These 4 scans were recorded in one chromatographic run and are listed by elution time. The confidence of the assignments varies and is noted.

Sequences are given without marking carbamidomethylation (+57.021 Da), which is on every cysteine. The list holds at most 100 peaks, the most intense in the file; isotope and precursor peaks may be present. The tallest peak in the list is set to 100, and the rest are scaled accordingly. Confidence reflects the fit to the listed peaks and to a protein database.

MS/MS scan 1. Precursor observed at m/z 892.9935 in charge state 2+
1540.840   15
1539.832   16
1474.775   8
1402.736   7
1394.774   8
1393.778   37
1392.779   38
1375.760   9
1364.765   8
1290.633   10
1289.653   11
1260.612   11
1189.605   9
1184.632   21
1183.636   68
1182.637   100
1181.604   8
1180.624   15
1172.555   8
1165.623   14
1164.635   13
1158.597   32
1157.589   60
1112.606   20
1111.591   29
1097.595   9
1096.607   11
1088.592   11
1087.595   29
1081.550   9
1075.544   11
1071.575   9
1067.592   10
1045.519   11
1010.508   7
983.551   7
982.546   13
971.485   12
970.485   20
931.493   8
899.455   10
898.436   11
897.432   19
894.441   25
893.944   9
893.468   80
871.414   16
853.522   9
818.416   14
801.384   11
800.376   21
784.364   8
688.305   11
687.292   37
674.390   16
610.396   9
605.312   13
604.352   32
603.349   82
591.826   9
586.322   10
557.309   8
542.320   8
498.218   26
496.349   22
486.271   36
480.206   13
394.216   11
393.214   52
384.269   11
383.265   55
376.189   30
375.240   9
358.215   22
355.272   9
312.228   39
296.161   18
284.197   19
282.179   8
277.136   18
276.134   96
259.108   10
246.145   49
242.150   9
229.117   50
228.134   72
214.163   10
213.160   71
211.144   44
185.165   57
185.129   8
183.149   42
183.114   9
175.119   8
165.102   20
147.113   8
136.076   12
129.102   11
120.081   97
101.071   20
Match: not identified

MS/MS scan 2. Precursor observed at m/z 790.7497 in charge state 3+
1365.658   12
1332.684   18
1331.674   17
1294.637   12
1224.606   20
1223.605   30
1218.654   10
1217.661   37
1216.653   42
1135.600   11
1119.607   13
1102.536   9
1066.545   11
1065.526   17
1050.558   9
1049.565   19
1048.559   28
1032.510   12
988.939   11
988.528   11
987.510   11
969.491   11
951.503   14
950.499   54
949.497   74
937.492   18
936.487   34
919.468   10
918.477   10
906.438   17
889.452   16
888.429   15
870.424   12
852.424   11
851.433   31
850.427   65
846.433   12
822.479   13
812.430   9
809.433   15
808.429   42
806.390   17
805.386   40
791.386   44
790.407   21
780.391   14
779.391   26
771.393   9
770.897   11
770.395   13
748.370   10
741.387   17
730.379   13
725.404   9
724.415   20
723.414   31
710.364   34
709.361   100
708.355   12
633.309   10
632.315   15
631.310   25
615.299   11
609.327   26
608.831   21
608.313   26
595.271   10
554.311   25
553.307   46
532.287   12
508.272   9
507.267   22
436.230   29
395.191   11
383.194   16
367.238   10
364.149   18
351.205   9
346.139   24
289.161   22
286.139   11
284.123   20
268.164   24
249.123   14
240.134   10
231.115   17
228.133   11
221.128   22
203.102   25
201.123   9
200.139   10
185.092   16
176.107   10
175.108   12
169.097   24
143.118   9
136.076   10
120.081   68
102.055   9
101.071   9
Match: unassigned
Some peaks fit a peptide that may have been co-isolated: TTTTDLTTAVAAGTEQVTTAFGGR [z=3] - 203.102 -> b2 | 289.161 -> y3 | 436.230 -> y4 | 507.267 -> y5 | 608.313 -> y6 | 633.309 -> b6 | 709.361 -> y7 | 808.429 -> y8 | 906.438 -> b9 | 936.487 -> y9 | 1065.526 -> y10 | 1223.605 -> y12 | 1294.637 -> y13

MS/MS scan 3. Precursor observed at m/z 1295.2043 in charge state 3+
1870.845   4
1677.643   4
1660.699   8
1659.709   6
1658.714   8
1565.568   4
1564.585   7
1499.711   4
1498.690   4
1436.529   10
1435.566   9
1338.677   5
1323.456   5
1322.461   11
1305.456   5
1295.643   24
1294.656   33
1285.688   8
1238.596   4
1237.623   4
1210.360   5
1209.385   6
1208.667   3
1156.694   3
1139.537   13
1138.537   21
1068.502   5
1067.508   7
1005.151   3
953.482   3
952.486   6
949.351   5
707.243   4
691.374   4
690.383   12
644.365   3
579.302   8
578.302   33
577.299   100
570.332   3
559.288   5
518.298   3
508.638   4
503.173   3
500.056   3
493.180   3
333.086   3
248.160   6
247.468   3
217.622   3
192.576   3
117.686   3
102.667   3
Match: not identified
Some peaks fit a peptide that may have been co-isolated: GCGAENCTEDDIIELTNGCICCTVADDFIPTMTK [z=3] - 248.160 -> y2 | 577.299 -> y5 | 690.383 -> y6 | 952.486 -> y8 | 1067.508 -> y9 | 1138.537 -> y10 | 1209.385 -> b11 | 1322.461 -> b12 | 1498.690 -> y13 | 1564.585 -> b14 | 1658.714 -> y14

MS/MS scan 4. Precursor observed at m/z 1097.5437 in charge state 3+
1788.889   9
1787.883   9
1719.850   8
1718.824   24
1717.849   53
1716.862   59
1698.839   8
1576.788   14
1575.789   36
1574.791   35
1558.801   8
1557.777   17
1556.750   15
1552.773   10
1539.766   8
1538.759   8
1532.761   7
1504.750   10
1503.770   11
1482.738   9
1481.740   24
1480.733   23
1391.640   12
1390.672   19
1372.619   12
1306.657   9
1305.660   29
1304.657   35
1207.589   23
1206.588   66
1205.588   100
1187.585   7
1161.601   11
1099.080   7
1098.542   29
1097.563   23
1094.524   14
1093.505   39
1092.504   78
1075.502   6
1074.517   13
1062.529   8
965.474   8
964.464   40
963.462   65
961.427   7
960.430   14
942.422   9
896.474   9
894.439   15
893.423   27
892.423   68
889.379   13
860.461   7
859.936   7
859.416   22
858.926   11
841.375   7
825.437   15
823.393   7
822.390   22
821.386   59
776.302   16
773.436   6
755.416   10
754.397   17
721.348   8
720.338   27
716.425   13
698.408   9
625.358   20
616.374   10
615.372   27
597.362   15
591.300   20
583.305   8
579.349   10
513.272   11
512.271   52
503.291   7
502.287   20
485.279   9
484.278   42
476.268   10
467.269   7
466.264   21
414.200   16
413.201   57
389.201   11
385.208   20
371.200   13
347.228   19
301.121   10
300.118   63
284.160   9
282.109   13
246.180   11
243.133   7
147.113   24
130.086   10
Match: STLSLITGSSDVNDLAPSDLVIEAATEDETVK, 90%
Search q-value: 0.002
Stretches of unproven order: S1-S4, S10-D11, N13-D14, P17-S18, D19-L20
Assigned peaks: 147.113 -> y1 | 246.180 -> y2 | 347.228 -> y3 | 476.268 -> y4 | 591.300 -> y5 | 720.338 -> y6 | 821.386 -> y7 | 892.423 -> y8 | 963.462 -> y9 | 1092.504 -> y10 | 1205.588 -> y11 | 1304.657 -> y12 | 1532.761 -> y14 | 1716.862 -> y16 | 858.926 -> y16 2+ | 1787.883 -> y17 | 894.439 -> y17 2+ | 389.201 -> b4 | 502.287 -> b5 | 615.372 -> b6 | 716.425 -> b7 | 773.436 -> b8 | 860.461 -> b9 | 1062.529 -> b11 | 1161.601 -> b12 | 1390.672 -> b14 | 1503.770 -> b15 | 1574.791 -> b16 | 130.086 -> y1-NH3 | 1187.585 -> y11-H2O | 1698.839 -> y16-H2O | 284.160 -> b3-H2O | 484.278 -> b5-H2O | 597.362 -> b6-H2O | 698.408 -> b7-H2O | 755.416 -> b8-H2O | 1557.777 -> b16-NH3 | 243.133 -> int(IE) | 282.109 -> int(PSD-H2O) | 300.118 -> int(PSD) | 385.208 -> int(IEAA) | 413.201 -> int(PSDL) | 414.200 -> int(NDLA) | 512.271 -> int(PSDLV) | 625.358 -> int(PSDLVI) | 301.121 -> int(PSD) M+1 | 485.279 -> b5-H2O M+1 | 503.291 -> b5 M+1 | 513.272 -> int(PSDLV) M+1 | 616.374 -> b6 M+1 | 721.348 -> y6 M+1 | 822.390 -> y7 M+1 | 823.393 -> y7 M+2 | 893.423 -> y8 M+1 | 964.464 -> y9 M+1 | 965.474 -> y9 M+2 | 1093.505 -> y10 M+1 | 1206.588 -> y11 M+1 | 1207.589 -> y11 M+2 | 1305.660 -> y12 M+1 | 1306.657 -> y12 M+2 | 1575.789 -> b16 M+1 | 1576.788 -> b16 M+2 | 1788.889 -> y17 M+1

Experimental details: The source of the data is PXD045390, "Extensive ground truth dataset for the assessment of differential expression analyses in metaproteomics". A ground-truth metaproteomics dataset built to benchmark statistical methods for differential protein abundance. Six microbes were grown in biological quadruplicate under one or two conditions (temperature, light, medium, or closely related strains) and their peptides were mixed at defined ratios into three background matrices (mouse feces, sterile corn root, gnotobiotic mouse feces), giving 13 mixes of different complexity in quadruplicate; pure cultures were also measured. Proteins were proteolysed with trypsin. MS/MS on Orbitrap Exploris 480, fragmentation by HCD.